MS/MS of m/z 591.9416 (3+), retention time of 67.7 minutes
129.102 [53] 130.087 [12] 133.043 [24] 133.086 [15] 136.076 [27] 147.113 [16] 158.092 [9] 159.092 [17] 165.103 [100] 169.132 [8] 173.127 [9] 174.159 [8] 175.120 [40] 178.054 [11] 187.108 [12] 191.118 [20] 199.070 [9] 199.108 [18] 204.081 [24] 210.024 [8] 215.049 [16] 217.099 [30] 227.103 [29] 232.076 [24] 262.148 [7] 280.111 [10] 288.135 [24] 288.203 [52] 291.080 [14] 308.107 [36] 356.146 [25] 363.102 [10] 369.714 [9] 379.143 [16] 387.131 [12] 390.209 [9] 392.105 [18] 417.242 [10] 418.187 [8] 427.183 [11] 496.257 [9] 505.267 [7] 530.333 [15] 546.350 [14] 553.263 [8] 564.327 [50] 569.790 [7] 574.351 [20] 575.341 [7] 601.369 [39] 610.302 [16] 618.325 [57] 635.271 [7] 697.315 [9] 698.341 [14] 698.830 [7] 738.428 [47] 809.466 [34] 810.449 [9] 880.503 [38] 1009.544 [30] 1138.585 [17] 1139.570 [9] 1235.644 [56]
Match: FC[Carbamidomethyl]AC[Carbamidomethyl]PEEAAHALELR
ID confidence: confident
Other contenders: none
Theoretical neutral mass: 1772.7974 Da; Error: +3.1 ppm; Explained intensity: 53%; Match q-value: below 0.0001; Measured neutral mass: 1772.803 Da
Peak labels:
m/z 133.043: immonium C(cam)
m/z 158.092: y1-NH3
m/z 175.120: y1
m/z 199.108: int. PE-CO
m/z 204.081: int. C[Carbamidomethyl]A-CO
m/z 227.103: int. PE
m/z 232.076: int. C[Carbamidomethyl]A
m/z 280.111: a2
m/z 288.203: y2
m/z 308.107: b2
m/z 356.146: int. PEE
m/z 369.714: y6 2+
m/z 379.143: b3
m/z 392.105: int. C[Carbamidomethyl]AC[Carbamidomethyl]
m/z 417.242: y3
m/z 427.183: int. PEEA
m/z 530.333: y4
m/z 601.369: y5
m/z 618.325: y11 2+
m/z 698.341: y12 2+
m/z 738.428: y6
m/z 809.466: y7
m/z 880.503: y8
m/z 1009.544: y9
m/z 1138.585: y10
m/z 1235.644: y11

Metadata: Proteolysis: trypsin. Mass spectrometer used: Q Exactive.